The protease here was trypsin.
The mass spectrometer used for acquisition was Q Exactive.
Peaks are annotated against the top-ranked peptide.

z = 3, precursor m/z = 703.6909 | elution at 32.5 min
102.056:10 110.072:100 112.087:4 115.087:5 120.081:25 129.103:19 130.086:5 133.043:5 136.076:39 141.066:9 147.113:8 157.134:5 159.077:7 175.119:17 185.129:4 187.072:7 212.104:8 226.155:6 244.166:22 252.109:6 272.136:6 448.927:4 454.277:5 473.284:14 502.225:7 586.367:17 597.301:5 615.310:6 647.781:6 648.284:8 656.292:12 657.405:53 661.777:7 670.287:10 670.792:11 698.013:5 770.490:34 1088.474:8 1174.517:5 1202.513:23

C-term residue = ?
It is arginine (R).

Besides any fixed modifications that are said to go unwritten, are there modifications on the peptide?
Yes, it carries carbamidomethylation on C7.

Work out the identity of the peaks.
102.056 is a1, 110.072 is imm. H, 112.087 is imm. R-NH3, 133.043 is imm. C(cam), 157.134 is LA-CO internal, 175.119 is y1, 185.129 is LA internal, 252.109 is NH internal, 272.136 is y2-NH3, 454.277 is y8(2+), 473.284 is y4, 502.225 is b4, 586.367 is y5, 597.301 is b5-H2O, 615.310 is b5, 657.405 is y6, 661.777 is b11-NH3(2+), 670.287 is b11(2+), 670.792 is b11(2+) M+1, 698.013 is p-NH3(3+), 770.490 is y7, 1088.474 is b9, 1174.517 is a10, 1202.513 is b10

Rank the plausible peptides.
ESERLPC(+57.02)SENHLALALNR, 99%

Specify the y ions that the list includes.
y1, y4, y5, y6, y7 and y8.

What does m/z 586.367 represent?
The peak at m/z 586.367 is assigned to y5, which represents the last 5 residues (LALNR), charge 1+.

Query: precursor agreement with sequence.
The theoretical m/z is 703.6884, which gives an error of +3.6 ppm.